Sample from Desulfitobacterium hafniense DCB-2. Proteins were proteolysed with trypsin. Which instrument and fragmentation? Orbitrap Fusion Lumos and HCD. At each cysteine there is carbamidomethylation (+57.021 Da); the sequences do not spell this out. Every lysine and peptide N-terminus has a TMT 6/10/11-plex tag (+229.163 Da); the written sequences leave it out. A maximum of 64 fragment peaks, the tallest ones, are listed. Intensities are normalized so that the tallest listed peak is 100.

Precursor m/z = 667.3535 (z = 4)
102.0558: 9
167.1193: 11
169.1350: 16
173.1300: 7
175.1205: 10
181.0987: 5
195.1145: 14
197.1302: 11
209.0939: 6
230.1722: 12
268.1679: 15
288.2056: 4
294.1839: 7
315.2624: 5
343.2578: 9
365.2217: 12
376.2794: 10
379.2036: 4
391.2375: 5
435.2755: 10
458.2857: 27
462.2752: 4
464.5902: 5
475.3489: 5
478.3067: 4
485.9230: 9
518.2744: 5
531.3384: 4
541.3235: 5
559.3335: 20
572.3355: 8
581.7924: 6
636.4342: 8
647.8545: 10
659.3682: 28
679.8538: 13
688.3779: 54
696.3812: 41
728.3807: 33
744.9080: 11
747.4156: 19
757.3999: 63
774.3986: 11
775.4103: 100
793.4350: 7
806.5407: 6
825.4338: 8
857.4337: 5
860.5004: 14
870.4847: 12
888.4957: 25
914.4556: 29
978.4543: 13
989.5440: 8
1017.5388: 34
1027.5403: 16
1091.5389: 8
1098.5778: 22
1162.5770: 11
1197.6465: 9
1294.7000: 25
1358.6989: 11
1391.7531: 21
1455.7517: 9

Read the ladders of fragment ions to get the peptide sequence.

Precursor at m/z 667.3535 and 4+, hence neutral mass 2665.385 Da.

The y series goes from the C-terminus, and its starting value is water plus a proton (19.018):
y1 175.1205: +156.1027 = R
y2 288.2056: +113.0851 = L/I
y3 435.2755: +147.0699 = F
y4 572.3355: +137.0600 = H
y5 659.3682: +87.0327 = S
y6 774.3986: +115.0304 = D
y8 978.4543: +204.0557 = possibly G + M(+15.99)
y9 1091.5389: +113.0846 = L/I
y10 1162.5770: +71.0381 = A
y12 1358.6989: +196.1219 = possibly P + V
y13 1455.7517: +97.0528 = P
Intact peptide (MH+) less the final y ion: 1210.64 = a gap, left open

b series from the N-terminal end, starting value H+ (1.007):
b1 343.2578: +342.2505 = L/I with the terminal +229.16
b2 458.2857: +115.0279 = D
b3 559.3335: +101.0478 = T
b4 688.3779: +129.0444 = E
b5 775.4103: +87.0324 = S
b6 888.4957: +113.0854 = L/I
b7 1017.5388: +129.0431 = E

Given the precursor mass, the b ion at 1017.5388 and the y ion at 1455.7517 break bonds that are 194.11 apart: maybe P + P

Sequence with mass gaps: LDTESLE<gap 194.11>P<gap 196.1219>AL<gap 204.0557>DSHFLR. Each L may be isoleucine.

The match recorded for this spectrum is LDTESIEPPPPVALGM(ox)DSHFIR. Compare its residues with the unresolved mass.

- PP: calculated 194.106, observed 194.11
- PV: calculated 196.121, observed 196.1219
- GM(ox): calculated 204.057, observed 204.0557
The peptide's calculated mass is 2665.362 Da.

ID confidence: confident
Peak identities: 775.4103 b5, 757.3999 b5-H2O, 688.3779 b4, 696.3812 y13-CH4SO^2+, 1017.5388 b7, 728.3807 y13^2+, 914.4556 y8-CH4SO, 659.3682 y5, 458.2857 b2, 888.4957 b6, 1294.7000 y12-CH4SO, 1098.5778 y10-CH4SO, 1391.7531 y13-CH4SO, 559.3335 b3, 747.4156 a5, 169.1350 int(PV-CO), 1027.5403 y9-CH4SO, 268.1679 int(PVA), 195.1145 int(PP), 860.5004 a6, 679.8538 y12^2+, 978.4543 y8, 365.2217 int(PPVA), 230.1722 cleaved tag, 870.4847 b6-H2O, 167.1193 int(PP-CO), 1358.6989 y12, 774.3986 y6, 197.1302 int(PV), 1162.5770 y10, 175.1205 y1, 647.8545 y12-CH4SO^2+, 435.2755 y3, 102.0558 immonium E, 343.2578 b1, 485.9230 y13^3+, 1455.7517 y13, 1197.6465 y11-CH4SO, 572.3355 y4, 989.5440 a7, 1091.5389 y9, 825.4338 y15^2+, 294.1839 int(PPV), 793.4350 y15-CH4SO^2+, 581.7924 y10^2+, 857.4337 y7-CH4SO, 518.2744 y14^3+, 391.2375 int(PPPV), 315.2624 a1, 541.3235 b3-H2O, 531.3384 a3, 478.3067 int(PPVAL), 462.2752 int(PPPVA), 288.2056 y2